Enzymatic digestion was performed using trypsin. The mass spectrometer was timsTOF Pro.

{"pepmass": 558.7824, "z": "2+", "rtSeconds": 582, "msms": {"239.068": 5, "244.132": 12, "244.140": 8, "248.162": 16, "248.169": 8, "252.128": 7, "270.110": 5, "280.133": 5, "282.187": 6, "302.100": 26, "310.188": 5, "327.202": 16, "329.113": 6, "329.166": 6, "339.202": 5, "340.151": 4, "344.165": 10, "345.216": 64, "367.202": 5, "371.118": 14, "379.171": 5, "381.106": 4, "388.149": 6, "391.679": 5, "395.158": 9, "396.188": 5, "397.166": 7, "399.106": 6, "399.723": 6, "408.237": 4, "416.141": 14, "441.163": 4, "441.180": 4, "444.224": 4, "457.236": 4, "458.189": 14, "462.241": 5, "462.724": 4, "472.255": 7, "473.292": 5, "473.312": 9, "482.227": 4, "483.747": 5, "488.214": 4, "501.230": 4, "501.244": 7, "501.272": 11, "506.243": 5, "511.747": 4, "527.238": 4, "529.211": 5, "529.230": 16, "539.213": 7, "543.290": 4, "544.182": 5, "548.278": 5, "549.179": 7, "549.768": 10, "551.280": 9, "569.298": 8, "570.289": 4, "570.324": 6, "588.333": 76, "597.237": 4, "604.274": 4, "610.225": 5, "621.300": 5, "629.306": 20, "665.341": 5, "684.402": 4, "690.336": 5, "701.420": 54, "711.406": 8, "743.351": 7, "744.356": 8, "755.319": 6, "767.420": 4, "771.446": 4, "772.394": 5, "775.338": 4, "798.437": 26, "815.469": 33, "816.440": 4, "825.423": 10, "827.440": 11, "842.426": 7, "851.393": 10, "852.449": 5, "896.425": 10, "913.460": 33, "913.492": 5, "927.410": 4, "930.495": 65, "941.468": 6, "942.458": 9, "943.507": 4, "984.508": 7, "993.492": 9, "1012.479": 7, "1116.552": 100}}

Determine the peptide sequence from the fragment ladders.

Neutral mass 1115.550 Da (precursor m/z 558.7824, 2+).

Series: y; read from: C-terminus; start: water plus a proton (19.018):
y2 248.162: +229.144 = a mass that would fit K + T
y3 345.216: +97.054 = P
y4 473.312: +128.096 = K
y5 588.333: +115.021 = D
y6 701.420: +113.087 = L/I
y7 815.469: +114.049 = N
y8 930.495: +115.026 = D
What is left from the last y ion to MH+: 186.06 = a mass that would fit W, or A + D, or E + G

Beginning at a proton (1.007), read the b ions from the N-terminus:
b ion 302.100: +301.093 = a mass that would fit D + W
b ion 416.141: +114.041 = N
b ion 529.230: +113.089 = L/I

Together the steps give [gap 186.06]DNLDKP[gap 229.144], with each open stretch written as its mass. Any L could be I.

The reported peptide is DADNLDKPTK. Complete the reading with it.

DA accounts for the 186.06 gap (calc. 186.064).
TK accounts for the 229.144 gap (calc. 229.143).
The whole peptide comes to 1115.546 Da, against 1115.550 measured.

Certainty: confident, 99%
Marked peaks: 588.333 y5, 930.495 y8, 345.216 y3, 701.420 y6, 815.469 y7, 913.460 y8-NH3, 798.437 y7-NH3, 302.100 b3, 248.162 y2, 327.202 y3-H2O, 529.230 b5, 416.141 b4, 458.189 internal-DNLD, 244.132 internal-DK, 501.272 y9 2+, 851.393 b8-H2O, 473.312 y4, 984.508 y9-NH3, 388.149 a4, 570.324 y5-H2O, 399.723 y7-NH3 2+, 755.319 b7-NH3, 501.230 a5, 684.402 y6-NH3, 457.236 y8-NH3 2+, 408.237 y7 2+